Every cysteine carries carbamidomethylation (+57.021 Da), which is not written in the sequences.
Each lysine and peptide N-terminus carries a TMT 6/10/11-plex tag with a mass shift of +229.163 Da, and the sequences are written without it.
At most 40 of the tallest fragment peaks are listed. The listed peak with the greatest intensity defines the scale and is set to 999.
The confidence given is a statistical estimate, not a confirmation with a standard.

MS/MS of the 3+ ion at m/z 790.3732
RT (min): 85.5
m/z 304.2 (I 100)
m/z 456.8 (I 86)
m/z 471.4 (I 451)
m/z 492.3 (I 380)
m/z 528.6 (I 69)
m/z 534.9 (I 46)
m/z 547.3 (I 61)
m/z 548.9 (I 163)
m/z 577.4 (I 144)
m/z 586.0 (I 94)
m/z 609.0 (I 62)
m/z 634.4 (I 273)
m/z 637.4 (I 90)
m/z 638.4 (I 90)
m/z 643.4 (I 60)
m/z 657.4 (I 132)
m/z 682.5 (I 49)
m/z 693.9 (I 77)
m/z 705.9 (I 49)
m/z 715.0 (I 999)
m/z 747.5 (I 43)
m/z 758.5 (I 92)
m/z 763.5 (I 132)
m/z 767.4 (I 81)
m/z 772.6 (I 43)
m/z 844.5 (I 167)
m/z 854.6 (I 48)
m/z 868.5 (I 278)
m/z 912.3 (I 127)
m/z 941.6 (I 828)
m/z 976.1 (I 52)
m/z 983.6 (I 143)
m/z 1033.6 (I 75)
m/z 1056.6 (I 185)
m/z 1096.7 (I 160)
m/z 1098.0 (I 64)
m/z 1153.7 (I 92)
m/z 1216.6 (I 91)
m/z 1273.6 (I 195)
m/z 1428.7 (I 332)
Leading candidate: HEWTEALGCDPPLSQDER (very strong, 99%)
Modifications: only the fixed ones | Theoretical neutral mass: 2368.0957 Da | Bonds covered: 14 of 17 | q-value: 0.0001 | From protein: Zinc finger protein 8 (ZNF8, P17098) | Taxon: Homo sapiens
Explained peaks:
715.0: b10^2+
941.6: y8
471.4: y8^2+
492.3: b6^2+
1428.7: b10
868.5: b13^2+
634.4: y5
1273.6: y11
1056.6: y9
844.5: y7
548.9: b7^2+
1096.7: b7
577.4: b8^2+
983.6: b6
657.4: b9^2+
763.5: b11^2+
912.3: b14^2+
304.2: y2
1153.7: b8
1216.6: y10
637.4: y11^2+
456.8: b5^2+
693.9: y12^2+
1033.6: b16^2+
528.6: y9^2+
1098.0: b17^2+
609.0: y10^2+
547.3: y4
976.1: b15^2+
682.5: b3
705.9: b10-18^2+
747.5: y6

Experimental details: The biological material was derived from Homo sapiens. Experimental condition: run type: fraction series; strain: Jurkat; material: cells; health: T-cell acute lymphoblastic leukemia cell line; time: 4 hours; tmt channels: vehicle (DMSO) x3, ALV1 1 µM, ALV2 1 µM; fraction: 12. For digestion, trypsin was used. Note that the data were acquired on Orbitrap Fusion Lumos with CID fragmentation. The fragment scans are low resolution (about ±0.5 m/z).